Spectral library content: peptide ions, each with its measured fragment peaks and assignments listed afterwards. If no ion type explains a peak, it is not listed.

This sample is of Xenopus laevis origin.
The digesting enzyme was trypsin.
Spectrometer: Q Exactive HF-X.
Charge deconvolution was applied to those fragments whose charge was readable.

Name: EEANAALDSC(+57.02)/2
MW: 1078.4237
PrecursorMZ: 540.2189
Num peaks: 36
102.055 3 a1
133.043 19 C(cam) immonium
157.133 2 int. AL-CO
179.048 100 y1
185.056 2 int. DS-H2O
185.128 2 int. AL
186.087 14 int. AN
203.066 2 int. DS
229.118 4 int. LD
231.097 6 a2
241.081 7 b2-H2O
248.070 9 y2-H2O
257.124 13 int. ANA
259.092 7 b2
266.080 53 y2
297.119 3 int. EAN-H2O
312.119 4 b3-H2O
315.130 2 int. EAN
316.150 2 int. LDS
328.161 3 int. ANAA
330.129 5 b3
363.096 18 y3-H2O
381.106 6 y3
386.166 3 int. EANA
426.161 6 b4-H2O
427.147 3 b4-NH3
444.172 3 b4
476.180 5 y4-H2O
494.190 3 y4
497.198 22 b5-H2O
498.185 3 b5-NH3
515.209 8 b5
547.216 2 y5-H2O
568.235 3 b6-H2O
569.220 4 b6-NH3
586.246 5 b6
Confidence: 99%

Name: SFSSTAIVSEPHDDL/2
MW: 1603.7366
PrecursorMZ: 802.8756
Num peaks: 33
110.071 5 H immonium
120.081 8 F immonium
207.113 42 a2
207.123 3 int. PH-CO
227.102 3 int. EP
235.107 19 b2
235.119 12 int. PH
286.177 2 int. TAI
304.129 8 b3-H2O
322.139 8 b3
347.155 5 int. SSTA
350.145 8 int. PHD
391.160 4 b4-H2O
451.192 2 int. SEPH
465.172 9 int. PHDD
492.209 4 b5-H2O
499.213 14 y4
563.246 8 b6-H2O
578.257 8 y5-H2O
581.256 4 b6
596.267 100 y5
676.325 3 b7-H2O
707.298 7 y6-H2O
725.308 4 y6
794.336 2 y7-H2O
812.340 22 y7
893.403 5 y8-H2O
911.409 29 y8
1024.495 19 y9
1095.534 10 y10
1196.576 4 y11
1283.616 3 y12
1370.630 7 y13
Confidence: 99%